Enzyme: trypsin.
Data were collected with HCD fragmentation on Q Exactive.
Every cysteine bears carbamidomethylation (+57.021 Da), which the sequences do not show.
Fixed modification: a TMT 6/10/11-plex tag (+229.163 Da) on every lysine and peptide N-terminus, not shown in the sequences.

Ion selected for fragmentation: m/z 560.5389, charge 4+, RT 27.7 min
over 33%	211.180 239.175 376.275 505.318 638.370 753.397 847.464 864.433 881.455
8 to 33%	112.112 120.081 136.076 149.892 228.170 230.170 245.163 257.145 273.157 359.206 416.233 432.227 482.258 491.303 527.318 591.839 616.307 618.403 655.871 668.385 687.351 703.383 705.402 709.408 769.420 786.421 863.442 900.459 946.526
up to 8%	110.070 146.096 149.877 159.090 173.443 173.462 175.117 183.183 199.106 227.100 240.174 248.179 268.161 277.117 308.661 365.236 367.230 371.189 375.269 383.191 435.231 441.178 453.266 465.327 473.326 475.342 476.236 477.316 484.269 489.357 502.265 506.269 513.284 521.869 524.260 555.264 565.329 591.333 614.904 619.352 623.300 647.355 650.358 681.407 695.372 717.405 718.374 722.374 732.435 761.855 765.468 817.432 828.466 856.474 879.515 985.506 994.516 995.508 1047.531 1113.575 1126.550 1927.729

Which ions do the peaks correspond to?
376.28 y_1+ +K
505.32 y_2+ +E
668.39 y_3+ +Y
769.42 y_4+ +T
900.46 y_5+ +M
1126.55 y_7+ +PE
359.21 b_1+ +E
416.23 b_2+ +G
513.28 b_3+ +P
709.41 b_5+ +PV
856.47 b_6+ +F
985.51 b_7+ +E
1113.58 b_8+ +Q
555.26 y_7-NH3++
681.41 a_5+
120.08 F immonium
136.08 Y immonium
230.17 whole tag

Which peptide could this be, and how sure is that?
* EGPPVFEQPEMTYEK	very high